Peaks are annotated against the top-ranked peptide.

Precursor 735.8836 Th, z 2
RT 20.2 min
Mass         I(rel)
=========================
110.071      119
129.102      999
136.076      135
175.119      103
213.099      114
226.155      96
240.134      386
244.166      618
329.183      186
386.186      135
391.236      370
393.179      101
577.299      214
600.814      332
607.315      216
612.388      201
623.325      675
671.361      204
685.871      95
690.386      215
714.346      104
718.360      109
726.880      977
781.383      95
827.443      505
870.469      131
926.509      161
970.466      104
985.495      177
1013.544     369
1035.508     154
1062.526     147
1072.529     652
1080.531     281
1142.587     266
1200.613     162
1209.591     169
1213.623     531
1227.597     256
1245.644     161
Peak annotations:
m/z 244.166: y2+
m/z 391.236: y3+
m/z 577.299: y5+
m/z 690.386: y6+
m/z 827.443: y7+
m/z 926.509: y8+
m/z 1013.544: y9+
m/z 1142.587: y10+
m/z 1213.623: y11+
m/z 607.315: y11++
m/z 671.361: y12++
m/z 329.183: b3+
m/z 781.383: b7+
m/z 1080.531: b10+
m/z 1227.597: b11+
m/z 129.102: y1-H2O+
m/z 226.155: y2-H2O+
m/z 240.134: b2-H2O+
m/z 1062.526: b10-H2O+
m/z 1209.591: b11-H2O+
m/z 726.880: precursor-H2O++
m/z 110.071: H immonium
Ranking: {"EKAESVHLADFPK": 0.99}
Modifications: none
Molecular formula: C66H103N17O21
Calculated mass: 1469.7514 Da
Matched intensity: 67%
Bonds covered: 10 of 12
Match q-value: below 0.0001
Species: Cellulophaga lytica
Observed mass: 1469.753 Da
Stretches of unproven order: A9-D10, P12-K13

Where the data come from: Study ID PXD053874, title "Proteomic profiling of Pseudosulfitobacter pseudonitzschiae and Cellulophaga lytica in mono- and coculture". Organisms in this study: Cellulophaga lytica and Pseudosulfitobacter pseudonitzschiae. Recorded for this sample: material: cells from agar colonies; medium: RMAR agar (1.2% agar). Digestion protease: trypsin. MS2 spectra: HCD, acquired on Orbitrap Exploris 480.